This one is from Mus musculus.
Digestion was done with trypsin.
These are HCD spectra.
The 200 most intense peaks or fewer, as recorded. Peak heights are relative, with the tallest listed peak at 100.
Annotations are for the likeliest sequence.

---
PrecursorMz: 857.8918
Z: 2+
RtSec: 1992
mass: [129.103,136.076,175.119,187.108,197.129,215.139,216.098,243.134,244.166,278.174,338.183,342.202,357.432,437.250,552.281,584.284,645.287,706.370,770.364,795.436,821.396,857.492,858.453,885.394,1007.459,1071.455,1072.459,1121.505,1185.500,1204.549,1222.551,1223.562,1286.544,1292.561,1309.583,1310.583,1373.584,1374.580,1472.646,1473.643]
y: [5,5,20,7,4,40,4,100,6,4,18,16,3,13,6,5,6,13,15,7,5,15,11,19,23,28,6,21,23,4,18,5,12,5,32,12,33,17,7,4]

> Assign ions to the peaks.
y1 +R 175.119; y2 +Y 338.183; y3 +V 437.250; y4 +M[+15.9949] 584.284; y5 +W 770.364; y6 +D 885.394; y8 +GE 1071.455; y9 +N 1185.500; y10 +T 1286.544; y11 +S 1373.584; y12 +V 1472.646; b2 +LE 243.134; b3 +V 342.202; y5-CH4SO 706.370; y6-CH4SO 821.396; y8-CH4SO 1007.459; y9-CH4SO 1121.505; y10-CH4SO 1222.551; y11-CH4SO 1309.583; a2 215.139; internal VS 187.108; internal TN 216.098; Imm-Y 136.076; y8 iso1 1072.459; y10-CH4SO iso1 1223.562; y11-CH4SO iso1 1310.583; y11 iso1 1374.580; y12 iso1 1473.643

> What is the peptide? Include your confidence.
LEVSTNGEDWM[+15.9949]VYR [0.99]

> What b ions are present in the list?
b2 and b3.

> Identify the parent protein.
Neuropilin-2 (Nrp2, O35375), residues 363 to 376.

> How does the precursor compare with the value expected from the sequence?
That is an error of +1.3 ppm, since the calculated m/z is 857.8907.

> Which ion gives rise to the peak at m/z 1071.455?
What appears at m/z 1071.455 is y8, namely the last 8 residues (GEDWMVYR), charge 1+.